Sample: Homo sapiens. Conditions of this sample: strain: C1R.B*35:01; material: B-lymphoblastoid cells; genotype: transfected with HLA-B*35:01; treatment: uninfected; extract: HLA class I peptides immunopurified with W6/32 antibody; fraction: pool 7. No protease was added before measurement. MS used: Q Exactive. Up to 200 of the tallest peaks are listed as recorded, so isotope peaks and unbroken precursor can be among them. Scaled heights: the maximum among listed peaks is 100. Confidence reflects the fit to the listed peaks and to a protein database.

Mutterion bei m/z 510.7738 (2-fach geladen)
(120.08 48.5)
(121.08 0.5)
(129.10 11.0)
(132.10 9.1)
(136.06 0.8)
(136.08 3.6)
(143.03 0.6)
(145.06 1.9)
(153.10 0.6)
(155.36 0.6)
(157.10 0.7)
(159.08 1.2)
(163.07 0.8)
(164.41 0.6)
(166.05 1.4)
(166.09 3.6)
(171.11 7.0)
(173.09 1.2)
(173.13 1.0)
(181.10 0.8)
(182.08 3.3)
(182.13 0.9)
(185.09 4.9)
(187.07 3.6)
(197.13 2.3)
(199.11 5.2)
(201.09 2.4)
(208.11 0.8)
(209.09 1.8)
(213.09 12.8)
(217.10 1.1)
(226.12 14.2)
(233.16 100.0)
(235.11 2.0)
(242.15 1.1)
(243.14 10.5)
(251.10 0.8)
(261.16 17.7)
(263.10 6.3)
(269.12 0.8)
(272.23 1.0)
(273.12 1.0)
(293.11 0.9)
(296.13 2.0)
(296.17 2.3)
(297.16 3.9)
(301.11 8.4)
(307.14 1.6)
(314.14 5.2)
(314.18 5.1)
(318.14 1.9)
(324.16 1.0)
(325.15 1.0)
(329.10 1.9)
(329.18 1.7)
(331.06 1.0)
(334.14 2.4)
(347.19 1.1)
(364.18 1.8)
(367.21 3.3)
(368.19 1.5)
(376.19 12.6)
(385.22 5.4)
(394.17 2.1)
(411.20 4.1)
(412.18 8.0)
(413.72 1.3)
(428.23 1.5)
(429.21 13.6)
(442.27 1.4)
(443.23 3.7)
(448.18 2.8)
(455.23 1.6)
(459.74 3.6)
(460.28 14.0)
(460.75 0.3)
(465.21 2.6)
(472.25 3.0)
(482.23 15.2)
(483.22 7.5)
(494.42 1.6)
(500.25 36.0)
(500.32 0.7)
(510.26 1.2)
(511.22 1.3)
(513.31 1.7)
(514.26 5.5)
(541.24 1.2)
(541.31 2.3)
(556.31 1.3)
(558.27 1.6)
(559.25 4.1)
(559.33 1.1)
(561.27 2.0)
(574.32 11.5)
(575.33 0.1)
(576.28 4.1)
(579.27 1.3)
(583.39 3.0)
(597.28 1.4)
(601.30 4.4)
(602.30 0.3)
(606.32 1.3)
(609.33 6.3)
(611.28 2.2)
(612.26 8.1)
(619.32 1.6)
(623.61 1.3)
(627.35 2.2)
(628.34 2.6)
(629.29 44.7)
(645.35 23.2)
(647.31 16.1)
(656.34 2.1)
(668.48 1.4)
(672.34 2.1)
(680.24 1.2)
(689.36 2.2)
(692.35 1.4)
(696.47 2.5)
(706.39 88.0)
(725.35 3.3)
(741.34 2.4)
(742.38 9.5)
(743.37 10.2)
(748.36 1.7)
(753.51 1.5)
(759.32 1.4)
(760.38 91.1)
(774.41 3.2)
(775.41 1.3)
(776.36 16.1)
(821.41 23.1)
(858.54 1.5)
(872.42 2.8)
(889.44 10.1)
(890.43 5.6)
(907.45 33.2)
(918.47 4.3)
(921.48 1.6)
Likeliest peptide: LFDANKAEL, probability 99%
Modifications: none; Calculated monoisotopic mass: 1019.5288 Da; Mass error: +4.2 ppm; Intensity explained: 35%; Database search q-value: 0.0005; Source protein: Spectrin beta chain, non-erythrocytic 1 (SPTBN1, Q01082); Position in protein: 1376-1384; Protein's organism: Homo sapiens
Peaks accounted for: a2+ = 233.16, y8+ = 907.45, y6+ = 645.35, b2+ = 261.16, y4+ = 460.28, b4-H2O+ = 429.21, b3+ = 376.19, y5+ = 574.32, int NK = 243.14, b7-NH3+ = 743.37, b8+ = 889.44, y1+ = 132.10, int DAN = 301.11, int FD = 263.10, y8-NH3+ = 890.43, int ANKA = 385.22, int ANK = 314.18, int NKAE = 443.23, int DA = 187.07, int FDAN = 448.18, b8-NH3+ = 872.42, y6-NH3+ = 628.34, int FDA = 334.14, int AE = 201.09, b6+ = 689.36, y6-H2O+ = 627.35, b6-NH3+ = 672.34, b5+ = 561.27, int FD-CO = 235.11, int KAE = 329.18, y4-H2O+ = 442.27, y5-H2O+ = 556.31, int AE-CO = 173.09, int DA-CO = 159.08, y5+ isotope = 575.33
Likely interfering peptide: TPDPSRSIF, 2+, precursor 510.26. Ions: y1+ = 166.09, b2+ = 199.11, b3+ = 314.14, y5+ = 609.33, y6+ = 706.39, y7+ = 821.41, y8+ = 918.47